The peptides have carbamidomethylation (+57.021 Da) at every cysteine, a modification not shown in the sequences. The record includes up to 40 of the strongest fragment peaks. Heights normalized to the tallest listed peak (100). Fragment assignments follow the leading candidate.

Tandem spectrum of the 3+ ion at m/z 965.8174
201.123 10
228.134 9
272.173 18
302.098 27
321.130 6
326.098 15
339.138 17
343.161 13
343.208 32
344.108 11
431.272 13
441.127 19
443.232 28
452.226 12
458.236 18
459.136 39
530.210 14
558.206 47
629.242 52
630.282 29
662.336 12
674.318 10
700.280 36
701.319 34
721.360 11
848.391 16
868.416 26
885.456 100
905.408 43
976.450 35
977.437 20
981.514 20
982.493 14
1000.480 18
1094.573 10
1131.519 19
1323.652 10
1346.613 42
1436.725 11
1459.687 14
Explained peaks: 431.27 -> y3 +KQR, 885.46 -> y7, 443.23 -> y7 2+, 1000.48 -> y8 +D, 1131.52 -> y9 +M, 630.28 -> y10 2+ +Q, 1346.61 -> y11 +S, 1459.69 -> y12 +I, 339.14 -> b3 +NSH, 452.23 -> b4 +L, 868.42 -> b8, 981.51 -> b9 +L, 1094.57 -> b10 +L, 1323.65 -> b12 +ND, 662.34 -> b12 2+, 1436.73 -> b13 +L, 321.13 -> b3-H2O, 721.36 -> b7-H2O, 201.12 -> int LS, 228.13 -> int LN, 343.16 -> int LND
Interpretation: NSHLSSIELLNDLISQMDPQNDKQR, probability 99%
PTMs: none
Chemical formula: C120H199N37O44S
Mass error: +3.8 ppm
Cleavages seen: 13 of 24
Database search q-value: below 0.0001
Protein: SLIT-ROBO Rho GTPase activating protein (DPMN_005058, A0A9D4MPM5)
Residues: 270-294
Taxon: Dreissena polymorpha
Precursor neutral mass: 2894.430 Da
Order not fixed by the main ion series: N1-H3, S5-E8, N11-D12, P19-D22, K23-R25

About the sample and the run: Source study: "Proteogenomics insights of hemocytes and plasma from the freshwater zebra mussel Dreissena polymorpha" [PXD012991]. The sample was taken from Dreissena polymorpha. Enzyme: trypsin. The mass spectrometer used for acquisition was Q Exactive.